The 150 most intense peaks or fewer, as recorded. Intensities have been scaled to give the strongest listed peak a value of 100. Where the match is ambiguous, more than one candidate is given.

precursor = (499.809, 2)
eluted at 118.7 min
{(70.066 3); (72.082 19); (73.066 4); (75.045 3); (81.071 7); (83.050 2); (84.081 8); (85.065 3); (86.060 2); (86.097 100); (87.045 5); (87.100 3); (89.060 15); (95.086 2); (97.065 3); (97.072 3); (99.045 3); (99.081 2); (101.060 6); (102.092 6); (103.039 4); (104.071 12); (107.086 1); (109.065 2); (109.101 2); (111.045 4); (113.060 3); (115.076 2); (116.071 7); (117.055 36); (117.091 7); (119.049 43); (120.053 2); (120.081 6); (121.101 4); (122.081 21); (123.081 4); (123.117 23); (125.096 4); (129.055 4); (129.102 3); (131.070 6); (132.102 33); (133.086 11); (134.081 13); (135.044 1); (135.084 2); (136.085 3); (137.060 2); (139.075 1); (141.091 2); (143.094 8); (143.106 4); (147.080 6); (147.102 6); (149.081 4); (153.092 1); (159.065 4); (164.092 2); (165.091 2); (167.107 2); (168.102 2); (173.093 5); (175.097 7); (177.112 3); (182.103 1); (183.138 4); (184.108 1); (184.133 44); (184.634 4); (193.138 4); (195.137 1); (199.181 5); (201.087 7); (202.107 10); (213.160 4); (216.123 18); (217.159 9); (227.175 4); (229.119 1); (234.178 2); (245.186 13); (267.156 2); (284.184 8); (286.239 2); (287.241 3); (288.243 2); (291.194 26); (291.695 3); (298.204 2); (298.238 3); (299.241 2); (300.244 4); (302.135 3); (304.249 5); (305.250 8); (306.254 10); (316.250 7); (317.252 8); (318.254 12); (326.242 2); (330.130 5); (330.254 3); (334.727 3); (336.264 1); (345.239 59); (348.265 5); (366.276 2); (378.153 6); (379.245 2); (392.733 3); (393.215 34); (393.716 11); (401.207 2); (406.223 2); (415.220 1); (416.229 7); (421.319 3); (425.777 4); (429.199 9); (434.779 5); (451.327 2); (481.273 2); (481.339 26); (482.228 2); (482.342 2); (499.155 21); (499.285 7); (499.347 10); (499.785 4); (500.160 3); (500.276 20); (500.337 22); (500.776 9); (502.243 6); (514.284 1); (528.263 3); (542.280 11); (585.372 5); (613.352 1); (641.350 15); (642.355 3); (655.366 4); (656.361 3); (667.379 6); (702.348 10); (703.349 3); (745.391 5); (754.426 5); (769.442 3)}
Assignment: AEEVIVLLL
Certainty: high
Formula: C47H83N9O14; Matched intensity: 21%; Source protein: Lysine-specific demethylase 3B (KDM3B, Q7LBC6); Location: 84-92; Organism: Homo sapiens; Neutral mass: 997.603 Da; Stretches of unproven order: A1-E2
Ions assigned:
imm(L/I)	86.10
y1	132.10
imm(V)	72.08
b6	641.35
y2	245.19
b5	542.28
b4	429.20
b2	201.09
b3	330.13
a2	173.09
y2-18	227.18
imm(L/I) isotope	87.10
b6 isotope	642.36
a3	302.14
internal-IVL	326.24
a6	613.35
a5	514.28

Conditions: This one is from Homo sapiens. Recorded for this sample: strain: HMy2.C1R transfected with HLA-B*40:02; material: B lymphoblastoid cells; extract: HLA class I-bound peptides (W6/32 immunoaffinity, acid elution). These are peptides measured without any protease digest. Data were collected with HCD fragmentation on Q Exactive.